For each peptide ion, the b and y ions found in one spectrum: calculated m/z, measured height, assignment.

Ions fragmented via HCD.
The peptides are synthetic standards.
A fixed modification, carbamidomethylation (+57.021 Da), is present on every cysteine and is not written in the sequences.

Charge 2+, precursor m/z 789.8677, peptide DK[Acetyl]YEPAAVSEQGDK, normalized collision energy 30
286.1397 66 b2
319.1612 3 y3
447.2198 5 y4
449.2031 32 b3
501.2485 5 y10²⁺
576.2624 3 y5
578.2457 6 b4
663.2944 21 y6
762.3629 9 y7
817.3727 2 b7
833.4000 10 y8
904.4371 5 y9
916.4411 1 b8
1001.4898 100 y10
1130.5323 21 y11
1293.5957 24 y12

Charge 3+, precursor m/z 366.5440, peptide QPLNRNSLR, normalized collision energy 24
175.1190 11 y1
288.2030 5 y2
323.1932 19 y5²⁺
375.2350 12 y3
380.2146 100 y6²⁺
436.7567 62 y7²⁺
453.2456 4 b4
462.2565 4 b8²⁺
485.2831 15 y8²⁺
489.2780 8 y4

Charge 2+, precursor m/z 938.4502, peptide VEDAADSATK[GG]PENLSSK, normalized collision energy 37
147.1128 5 y1
229.1183 17 b2
234.1448 8 y2
321.1768 17 y3
344.1452 33 b3
415.1823 8 b4
434.2609 7 y4
548.3038 12 y5
677.3464 5 y6
774.3992 100 y7
1016.5371 16 y8
1117.5847 8 y9
1188.6219 4 y10
1275.6539 6 y11
1390.6809 5 y12